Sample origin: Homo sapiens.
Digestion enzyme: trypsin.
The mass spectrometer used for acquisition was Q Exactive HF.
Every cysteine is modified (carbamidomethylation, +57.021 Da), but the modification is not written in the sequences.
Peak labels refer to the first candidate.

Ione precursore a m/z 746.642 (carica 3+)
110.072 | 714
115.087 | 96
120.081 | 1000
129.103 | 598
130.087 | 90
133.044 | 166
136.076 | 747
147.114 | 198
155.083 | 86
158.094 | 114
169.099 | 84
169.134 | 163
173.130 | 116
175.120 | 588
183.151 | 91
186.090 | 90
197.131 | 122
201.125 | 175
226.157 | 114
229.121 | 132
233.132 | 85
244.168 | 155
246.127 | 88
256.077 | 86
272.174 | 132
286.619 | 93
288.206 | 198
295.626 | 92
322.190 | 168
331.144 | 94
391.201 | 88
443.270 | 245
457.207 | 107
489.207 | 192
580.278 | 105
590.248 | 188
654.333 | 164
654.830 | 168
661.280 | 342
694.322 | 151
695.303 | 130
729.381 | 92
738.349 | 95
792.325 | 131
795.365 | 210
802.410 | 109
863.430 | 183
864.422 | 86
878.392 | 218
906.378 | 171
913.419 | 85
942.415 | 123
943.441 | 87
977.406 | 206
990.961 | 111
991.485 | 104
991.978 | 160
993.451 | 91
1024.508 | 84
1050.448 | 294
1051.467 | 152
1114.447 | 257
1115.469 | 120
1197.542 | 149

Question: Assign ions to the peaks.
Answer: 110.07: H immonium, 120.08: F immonium, 158.09: y1-NH3, 175.12: y1, 186.09: internal NA, 286.62: b5-H2O²⁺, 295.63: b5²⁺, 322.19: y2, 331.14: b6²⁺, 489.21: b9²⁺, 580.28: y4, 590.25: b5, 661.28: b6, 694.32: y5, 792.33: b7, 795.37: y6, 906.38: b8, 942.42: y7, 977.41: b9, 1114.45: y9

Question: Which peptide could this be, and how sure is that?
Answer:
- HGFTM(ox)AMNAFGDM(ox)TNEEFR - near certain

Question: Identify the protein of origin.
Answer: Cathepsin L2 (CTSV, O60911), residues 71 to 89.

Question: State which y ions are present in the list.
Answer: y1, y2, y4, y5, y6, y7 and y9.

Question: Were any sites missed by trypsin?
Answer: Count: 0.